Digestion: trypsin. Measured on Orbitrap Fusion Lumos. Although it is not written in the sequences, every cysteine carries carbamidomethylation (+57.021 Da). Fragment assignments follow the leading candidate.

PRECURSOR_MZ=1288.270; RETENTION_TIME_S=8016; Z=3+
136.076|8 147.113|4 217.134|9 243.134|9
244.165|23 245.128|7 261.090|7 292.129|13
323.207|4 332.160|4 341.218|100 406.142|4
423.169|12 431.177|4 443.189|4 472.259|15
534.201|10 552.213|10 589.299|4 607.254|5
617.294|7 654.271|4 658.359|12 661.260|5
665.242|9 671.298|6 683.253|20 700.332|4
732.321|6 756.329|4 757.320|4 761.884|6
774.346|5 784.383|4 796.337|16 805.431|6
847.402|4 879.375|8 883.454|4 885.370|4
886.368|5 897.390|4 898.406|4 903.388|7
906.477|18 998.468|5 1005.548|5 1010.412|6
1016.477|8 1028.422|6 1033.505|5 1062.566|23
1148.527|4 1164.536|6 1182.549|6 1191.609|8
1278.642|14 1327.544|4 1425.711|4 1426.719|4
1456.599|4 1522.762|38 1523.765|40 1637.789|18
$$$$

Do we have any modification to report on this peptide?
No, none.

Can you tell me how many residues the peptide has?
Number of residues: 35.

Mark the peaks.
{"y1+": 147.11, "y2+": 244.17, "y3+": 341.22, "y4+": 472.26, "y6+": 658.36, "y7+": 805.43, "y8+": 906.48, "y9+": 1005.55, "y10+": 1062.57, "y11+": 1191.61, "y12+": 1278.64, "y13+": 1425.71, "y14+": 1522.76, "y14++": 761.88, "y15+": 1637.79, "b2+": 261.09, "b4+": 552.21, "b5+": 683.25, "b6+": 796.34, "b7+": 897.39, "b8+": 1028.42, "b12+": 1327.54, "b13+": 1456.60, "y3-H2O+": 323.21, "b3-H2O+": 406.14, "b4-H2O+": 534.20, "b5-H2O+": 665.24, "b7-H2O+": 879.38, "b8-H2O+": 1010.41, "internal-PF-CO": 217.13, "internal-EL": 243.13, "internal-PF": 245.13, "internal-YQ": 292.13, "internal-PFS": 332.16, "internal-MYQ": 423.17, "internal-DSLD": 431.18, "internal-PFSEGV": 617.29, "imm Y": 136.08, "y13+ isotope": 1426.72, "y14+ isotope": 1523.77}

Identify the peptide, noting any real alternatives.
EMYQMITMGGNAELELVDSLDPFSEGVTFSVMPPK
Confidence: 99%

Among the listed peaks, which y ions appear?
y1, y2, y3, y4, y6, y7, y8, y9, y10, y11, y12, y13, y14 and y15.

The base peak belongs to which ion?
Peak at m/z 341.218, assigned y3+: the last 3 residues (PPK), charge 1+.